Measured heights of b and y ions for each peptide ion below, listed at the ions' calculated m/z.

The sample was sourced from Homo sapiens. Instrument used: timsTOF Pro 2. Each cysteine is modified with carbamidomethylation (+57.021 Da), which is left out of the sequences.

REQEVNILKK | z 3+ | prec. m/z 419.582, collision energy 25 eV
275.2078  102 = y2
286.1510  49 = b2
308.2130  251 = y5++
388.2918  121 = y3
414.2096  198 = b3
501.3759  47 = y4
543.2521  999 = b4
615.4188  234 = y5
642.3206  21 = b5
714.4872  111 = y6
756.3635  145 = b6
869.4476  55 = b7

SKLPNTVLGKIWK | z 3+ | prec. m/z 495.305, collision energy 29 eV
329.2183  999 = b3
333.1921  154 = y2
446.2762  692 = y3
578.3478  371 = y10++
631.3926  500 = y5
744.4767  295 = y6
1058.6357  410 = y9

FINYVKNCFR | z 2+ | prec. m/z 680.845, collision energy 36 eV
375.2027  863 = b3
482.2180  999 = y3
538.2660  123 = b4
596.2609  506 = y4
637.3344  444 = b5
724.3559  987 = y5
823.4243  308 = y6
986.4877  345 = y7
1100.5305  801 = y8

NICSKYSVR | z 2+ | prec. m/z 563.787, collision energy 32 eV
361.2194  291 = y3
388.1649  278 = b3
524.2827  683 = y4
652.3777  291 = y5
739.4097  405 = y6
899.4404  999 = y7

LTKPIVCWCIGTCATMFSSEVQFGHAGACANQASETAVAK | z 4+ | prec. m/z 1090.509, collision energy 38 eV
388.2554  562 = y4
509.7618  262 = y10++
553.3708  162 = b5
579.7936  287 = b9++
618.3457  612 = y6
625.2957  312 = y12++
652.4392  312 = b6
660.8143  712 = y13++
705.3777  599 = y7
715.3702  512 = b12++
795.3855  325 = b13++
830.9041  724 = b14++
946.9481  500 = b16++
959.4472  337 = y19++
1008.9814  737 = y20++
1018.5164  125 = y10
1063.9983  524 = b18++
1073.5027  612 = y21++
1089.5535  712 = y11
1107.5144  699 = b19++
1117.0188  337 = y22++
1160.5348  999 = y23++
1172.0356  837 = b20++
1221.5698  275 = b21++
1234.0690  462 = y24++
1271.6639  175 = b10
1285.5991  300 = b22++
1299.5892  137 = y25++
1350.1130  762 = y26++
1385.6316  500 = y27++
1448.6798  150 = y15
1465.6470  325 = y28++
1516.1708  125 = y29++

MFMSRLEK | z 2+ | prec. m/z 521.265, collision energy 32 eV
279.1162  352 = b2
389.2395  418 = y3
545.3406  205 = y4
632.3726  999 = y5
653.2898  328 = b5
763.4131  950 = y6
895.4164  82 = b7
910.4815  532 = y7

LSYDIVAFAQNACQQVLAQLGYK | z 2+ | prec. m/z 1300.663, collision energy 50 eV
310.1761  541 = y2
367.1976  437 = y3
480.2816  208 = y4
691.3661  500 = b6
891.5298  229 = y8
1222.6102  874 = b11
1293.6473  603 = b12
1620.8163  999 = y14

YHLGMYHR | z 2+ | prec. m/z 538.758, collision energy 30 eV
301.1295  392 = b2
414.2136  392 = b3
475.2412  685 = y3
663.3032  196 = y5
776.3872  999 = y6

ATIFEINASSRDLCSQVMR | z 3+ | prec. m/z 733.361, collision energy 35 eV
286.1761  606 = b3
306.1594  196 = y2
533.2864  290 = y4
582.7842  196 = y9++
620.3185  359 = y5
626.3003  196 = y10++
653.3253  461 = b12++
669.8163  324 = y11++
705.3348  179 = y12++
762.3563  478 = y13++
780.3491  359 = y6
818.8983  461 = y14++
883.4196  487 = y15++
956.9539  999 = y16++
1013.4958  188 = y17++

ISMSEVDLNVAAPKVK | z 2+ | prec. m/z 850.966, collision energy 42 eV
374.2762  225 = y3
419.1959  306 = b4
471.3289  999 = y4
542.3661  675 = y5
548.2385  207 = b5
613.4032  522 = y6
712.4716  126 = y7
762.3338  216 = b7
826.5145  189 = y8
939.5986  99 = y9
989.4608  333 = b9
1054.6255  351 = y10
1088.5293  180 = b10
1153.6940  342 = y11
1159.5664  90 = b11
1230.6035  99 = b12
1282.7366  90 = y12
1369.7686  324 = y13
1500.8091  198 = y14
1587.8411  243 = y15

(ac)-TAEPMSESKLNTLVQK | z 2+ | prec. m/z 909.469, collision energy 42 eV
275.1714  363 = y2
344.1452  999 = b3
487.3239  400 = y4
572.2385  472 = b5
588.3715  872 = y5
659.2705  200 = b6
702.4145  218 = y6
815.4985  254 = y7
1116.5242  563 = b10
1474.7933  200 = y13
1543.7672  218 = b14

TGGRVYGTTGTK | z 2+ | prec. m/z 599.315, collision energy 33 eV
248.1605  419 = y2
305.1819  999 = y3
372.1990  774 = b4
406.2296  806 = y4
471.2674  516 = b5
507.2773  161 = y5
564.2988  370 = y6
634.3307  177 = b6
691.3522  322 = b7
727.3621  177 = y7
792.3999  660 = b8
893.4476  338 = b9
950.4690  338 = b10
1039.5531  435 = y10
1051.5167  806 = b11

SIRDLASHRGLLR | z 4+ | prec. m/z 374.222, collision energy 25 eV
357.2245  557 = b3
376.2379  884 = y6++
419.7539  622 = y7++
455.2725  901 = y8++
458.3085  164 = y4
472.2514  573 = b4
511.8145  999 = y9++
569.3280  180 = y10++
585.3355  868 = b5
614.4097  786 = y5
656.3726  328 = b6
1137.6487  180 = y10